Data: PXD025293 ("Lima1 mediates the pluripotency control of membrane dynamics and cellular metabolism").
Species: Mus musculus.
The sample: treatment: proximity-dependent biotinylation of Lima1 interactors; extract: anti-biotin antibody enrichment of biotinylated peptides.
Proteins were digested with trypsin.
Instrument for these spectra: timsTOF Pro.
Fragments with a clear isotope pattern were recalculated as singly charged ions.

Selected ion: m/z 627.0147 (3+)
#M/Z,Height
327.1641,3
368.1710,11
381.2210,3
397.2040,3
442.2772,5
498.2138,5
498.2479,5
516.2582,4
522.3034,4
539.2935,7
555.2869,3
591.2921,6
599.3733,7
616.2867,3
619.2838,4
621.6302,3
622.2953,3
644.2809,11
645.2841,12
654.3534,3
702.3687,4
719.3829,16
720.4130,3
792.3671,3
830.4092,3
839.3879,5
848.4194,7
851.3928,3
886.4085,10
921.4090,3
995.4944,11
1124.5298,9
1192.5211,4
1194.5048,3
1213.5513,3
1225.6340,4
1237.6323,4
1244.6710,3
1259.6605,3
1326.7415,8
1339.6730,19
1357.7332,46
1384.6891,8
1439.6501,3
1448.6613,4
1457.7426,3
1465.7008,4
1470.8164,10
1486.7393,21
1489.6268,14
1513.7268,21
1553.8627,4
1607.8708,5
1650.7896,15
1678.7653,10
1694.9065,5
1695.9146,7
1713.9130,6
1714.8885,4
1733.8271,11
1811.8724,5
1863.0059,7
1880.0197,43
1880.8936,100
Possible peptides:
1. LASHLPGFFVRPDLGPR	likely
Measured neutral mass: 1878.022 Da
Interpreted peaks:
1357.73	y12
719.38	b13++
1470.82	y13
539.29	y5-H2O
1695.91	y15 isotope
442.28	y4
1607.87	b15
1694.91	y15
522.30	b5
654.35	y6